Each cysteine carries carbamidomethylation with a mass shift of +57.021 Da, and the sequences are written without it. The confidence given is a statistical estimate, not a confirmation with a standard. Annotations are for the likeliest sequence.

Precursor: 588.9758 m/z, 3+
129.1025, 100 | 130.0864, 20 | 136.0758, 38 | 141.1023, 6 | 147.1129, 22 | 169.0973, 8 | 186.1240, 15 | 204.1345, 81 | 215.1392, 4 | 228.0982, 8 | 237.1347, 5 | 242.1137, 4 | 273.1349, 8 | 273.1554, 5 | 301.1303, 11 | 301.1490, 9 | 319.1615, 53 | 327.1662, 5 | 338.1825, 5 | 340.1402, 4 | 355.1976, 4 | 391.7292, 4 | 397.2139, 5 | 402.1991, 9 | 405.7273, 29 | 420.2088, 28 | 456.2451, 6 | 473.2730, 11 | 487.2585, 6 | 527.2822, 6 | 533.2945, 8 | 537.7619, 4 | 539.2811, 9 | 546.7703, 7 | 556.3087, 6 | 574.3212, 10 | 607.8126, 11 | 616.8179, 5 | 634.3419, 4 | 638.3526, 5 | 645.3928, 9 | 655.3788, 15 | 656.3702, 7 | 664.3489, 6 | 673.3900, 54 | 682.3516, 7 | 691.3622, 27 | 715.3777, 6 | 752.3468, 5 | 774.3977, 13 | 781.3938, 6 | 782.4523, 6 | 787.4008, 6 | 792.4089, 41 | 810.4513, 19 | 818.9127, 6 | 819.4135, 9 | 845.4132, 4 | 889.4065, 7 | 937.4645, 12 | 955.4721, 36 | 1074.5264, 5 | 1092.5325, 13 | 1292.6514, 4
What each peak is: y_1 +K (147.1129); y_2 +G (204.1345); y_3 +N[Deamidated] (319.1615); y_4 +T (420.2088); y_5 +L (533.2945); y_6 +T (634.3419); y_7 +G (691.3622); y_8 +T (792.4089); y_9 +Y (955.4721); y_10 +H (1092.5325); y_10^2 (546.7703); y_12 +TV (1292.6514); y_16^2 (818.9127); b_2 +KG (186.1240); b_3 +S (273.1554); b_5 +TV (473.2730); b_6 +T (574.3212); b_7 +V (673.3900); b_8 +H (810.4513); b_8^2 (405.7273); b_9^2 +Y (487.2585); b_12^2 +TGT (616.8179); b_15^2 +LTN[Deamidated] (781.3938); y_1-H2O (129.1025); y_1-NH3 (130.0864); y_3-H2O (301.1490); y_4-H2O (402.1991); y_8-H2O (774.3977); y_9-H2O (937.4645); y_10-H2O (1074.5264); y_10-H2O^2 (537.7619); b_2-NH3 (169.0973); b_5-NH3 (456.2451); b_6-H2O (556.3087); b_7-H2O (655.3788); b_8-NH3^2 (397.2139); b_12-H2O^2 (607.8126); b_13-H2O^2 (664.3489); a_7 (645.3928); a_8 (782.4523); int. TL (215.1392); int. VH (237.1347); int. HY-CO (273.1349); int. HY (301.1303); int. TVH (338.1825); Imm-Y (136.0758); y_16^2+i (819.4135)
First choice: KGSTVTVHYTGTLTN[Deamidated]GK
Confidence: confident, 99%
Other possibilities: n/a
Mods: deamidation on N15
Elemental formula: C76H125N21O27
Protein match: peptidylprolyl isomerase (LOC127365409, A0A8P4G2E0)
Position in protein: 19-35

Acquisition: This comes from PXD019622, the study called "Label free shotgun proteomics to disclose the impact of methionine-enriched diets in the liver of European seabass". The biological source of the sample is Dicentrarchus labrax. European seabass juveniles were fed plant-based diets with four dietary methionine levels (0.77%, 1%, 1.36% and 1.66% w/w; 1% is the reference diet) for 85 days in triplicate tanks. Liver proteomes of three fish per tank (nine per diet) were compared by label-free shotgun proteomics to assess the hepatic response to methionine supplementation. Recorded for this sample: material: liver; time: 85 days of feeding. Enzymatic digestion was performed using trypsin. Instrument used: Q Exactive.